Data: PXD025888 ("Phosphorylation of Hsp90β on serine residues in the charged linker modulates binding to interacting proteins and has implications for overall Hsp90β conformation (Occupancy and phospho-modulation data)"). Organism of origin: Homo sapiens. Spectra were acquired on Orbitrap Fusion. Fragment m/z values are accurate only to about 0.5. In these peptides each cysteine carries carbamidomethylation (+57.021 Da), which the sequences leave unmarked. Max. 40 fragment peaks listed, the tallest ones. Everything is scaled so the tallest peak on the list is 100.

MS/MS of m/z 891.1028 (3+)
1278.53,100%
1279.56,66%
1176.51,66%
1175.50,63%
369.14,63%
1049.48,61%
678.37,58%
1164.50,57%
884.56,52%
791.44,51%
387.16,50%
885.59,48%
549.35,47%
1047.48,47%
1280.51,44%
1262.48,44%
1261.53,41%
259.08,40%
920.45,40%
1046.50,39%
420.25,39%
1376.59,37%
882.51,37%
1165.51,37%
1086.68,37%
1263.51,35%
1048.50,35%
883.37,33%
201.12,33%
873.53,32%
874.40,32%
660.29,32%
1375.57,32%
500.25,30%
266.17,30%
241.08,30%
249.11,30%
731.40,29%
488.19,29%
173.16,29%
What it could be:
* EEQLK[Label:13C(6)15N(2)]IDEAESLNDEELEEK[Label:13C(6)15N(2)]EK[Label:13C(6)15N(2)]: 0.99
Mods: a heavy SILAC label on K5, a heavy SILAC label on K20 and a heavy SILAC label on K22
Formula: C92[13C]18H179N21[15N]6O48
Calculated mass: 2670.2822 Da
Precursor mass error: +1.6 ppm
Bond coverage: 11 of 21
Species: Homo sapiens
Measured neutral mass: 2670.287 Da
Stretches of unproven order: K5-L12, K20-K22
Labelled peaks:
mz,ion
420.25,y3
549.35,y4
678.37,y5
791.44,y6
920.45,y7
1049.48,y8
1164.50,y9
1278.53,y10
1086.68,y18++
259.08,b2
387.16,b3
500.25,b4
241.08,b2-H2O
369.14,b3-H2O
731.40,b6-H2O
1046.50,b9-H2O
1047.48,b9-NH3
1175.50,b10-H2O
1176.51,b10-NH3
1048.50,b9-NH3 13C
1165.51,y9 13C
1279.56,y10 13C